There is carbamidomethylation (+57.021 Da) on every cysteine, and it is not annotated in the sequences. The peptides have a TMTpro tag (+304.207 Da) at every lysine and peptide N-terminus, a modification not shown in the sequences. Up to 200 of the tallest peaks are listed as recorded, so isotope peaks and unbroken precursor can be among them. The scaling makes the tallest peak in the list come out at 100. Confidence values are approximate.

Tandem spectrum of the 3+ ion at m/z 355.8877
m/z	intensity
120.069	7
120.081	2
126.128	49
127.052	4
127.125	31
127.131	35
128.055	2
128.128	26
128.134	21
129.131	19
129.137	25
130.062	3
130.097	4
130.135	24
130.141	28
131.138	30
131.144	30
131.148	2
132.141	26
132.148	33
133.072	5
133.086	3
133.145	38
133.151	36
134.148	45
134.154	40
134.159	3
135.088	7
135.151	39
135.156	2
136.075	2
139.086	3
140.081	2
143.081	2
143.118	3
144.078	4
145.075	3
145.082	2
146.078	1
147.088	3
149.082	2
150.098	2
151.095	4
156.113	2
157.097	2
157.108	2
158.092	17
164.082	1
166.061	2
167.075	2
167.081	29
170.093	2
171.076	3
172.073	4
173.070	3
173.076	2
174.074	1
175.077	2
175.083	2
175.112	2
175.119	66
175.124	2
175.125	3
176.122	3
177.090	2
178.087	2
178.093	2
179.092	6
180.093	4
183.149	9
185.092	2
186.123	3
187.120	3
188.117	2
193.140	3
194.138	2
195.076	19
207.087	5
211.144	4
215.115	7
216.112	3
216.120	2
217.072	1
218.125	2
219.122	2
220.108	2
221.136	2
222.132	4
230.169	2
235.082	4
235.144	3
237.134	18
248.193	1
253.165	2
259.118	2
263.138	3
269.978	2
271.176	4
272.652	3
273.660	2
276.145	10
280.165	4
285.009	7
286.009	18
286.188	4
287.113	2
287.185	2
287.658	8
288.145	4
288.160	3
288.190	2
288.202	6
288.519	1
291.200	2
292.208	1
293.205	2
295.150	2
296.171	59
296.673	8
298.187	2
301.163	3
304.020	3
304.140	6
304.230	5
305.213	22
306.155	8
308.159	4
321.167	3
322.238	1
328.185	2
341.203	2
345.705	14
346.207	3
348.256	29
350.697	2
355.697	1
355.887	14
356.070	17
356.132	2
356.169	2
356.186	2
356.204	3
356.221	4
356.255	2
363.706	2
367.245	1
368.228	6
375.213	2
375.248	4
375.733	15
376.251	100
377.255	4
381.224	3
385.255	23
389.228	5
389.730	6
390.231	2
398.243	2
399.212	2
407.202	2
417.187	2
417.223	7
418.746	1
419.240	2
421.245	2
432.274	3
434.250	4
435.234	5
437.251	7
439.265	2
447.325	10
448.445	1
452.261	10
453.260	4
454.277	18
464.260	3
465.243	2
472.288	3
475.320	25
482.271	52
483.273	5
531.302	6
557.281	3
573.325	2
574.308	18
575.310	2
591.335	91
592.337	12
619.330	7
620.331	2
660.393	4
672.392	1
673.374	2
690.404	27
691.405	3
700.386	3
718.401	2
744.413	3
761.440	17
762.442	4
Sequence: AVHS[Dehydrated]PIR - 90%
PTMs: dehydration on S4 | Formula: C42[13C]7H81N13[15N]2O11 | Error: -0.3 ppm | Intensity explained: 73% | Cleavages seen: 6 of 6 | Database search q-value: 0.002 | Protein match: [F-actin]-monooxygenase MICAL3 (MICAL3, Q7RTP6) | Organism: Homo sapiens | Neutral mass: 1064.641 Da
Peak labels: reporter (126.13), reporter (127.13), reporter (127.13), reporter (128.13), reporter (128.13), reporter (129.13), reporter (129.14), reporter (130.14), reporter (130.14), reporter (131.14), reporter (131.14), reporter (131.15), reporter (132.14), reporter (132.15), reporter (133.15), reporter (133.15), reporter (134.15), reporter (134.15), reporter (134.16), reporter (135.15), reporter (135.16), S[Dehydrated]P-CO internal (139.09), y1-H2O (157.11), y1-NH3 (158.09), S[Dehydrated]P internal (167.08), y1 (175.12), y1 iso1 (176.12), HS[Dehydrated]-CO internal (179.09), PI-CO internal (183.15), HS[Dehydrated] internal (207.09), PI internal (211.14), VH internal (237.13), y2-NH3 (271.18), S[Dehydrated]PI internal (280.17), y5-NH3^2+ (287.66), VHS[Dehydrated]-H2O internal (288.15), y5-NH3^2+ iso1 (288.16), y2 (288.20), y5^2+ (296.17), y5^2+ iso1 (296.67), HS[Dehydrated]P internal (304.14), whole tag (305.21), VHS[Dehydrated] internal (306.16), b4^2+ (341.20), y6^2+ (345.71), y6^2+ iso1 (346.21), a1 (348.26), precursor^3+ (355.89), y3-H2O (367.25), y3-NH3 (368.23), b1 (376.25), b1 iso1 (377.26), y3 (385.26), b5^2+ (389.73), b5^2+ iso1 (390.23), HS[Dehydrated]PI internal (417.22), y4-NH3 (437.25), a2 (447.33), y4 (454.28), b2 (475.32), y5-H2O (573.33), y5-NH3 (574.31), y5-NH3 iso1 (575.31), y5 (591.34), y5 iso1 (592.34), y6-H2O (672.39), y6-NH3 (673.37), y6 (690.40), y6 iso1 (691.41)

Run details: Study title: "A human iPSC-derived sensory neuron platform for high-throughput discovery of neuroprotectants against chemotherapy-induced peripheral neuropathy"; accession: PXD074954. The sample was taken from Homo sapiens. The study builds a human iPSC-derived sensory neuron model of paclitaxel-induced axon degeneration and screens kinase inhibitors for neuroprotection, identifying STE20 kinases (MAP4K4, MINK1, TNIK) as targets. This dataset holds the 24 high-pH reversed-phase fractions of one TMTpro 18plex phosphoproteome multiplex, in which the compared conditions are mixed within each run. Sample conditions: run type: fraction series; extract: Fe-NTA phosphopeptide enrichment; fraction: 23. For digestion, trypsin was used. Data were collected with HCD fragmentation on Orbitrap Ascend.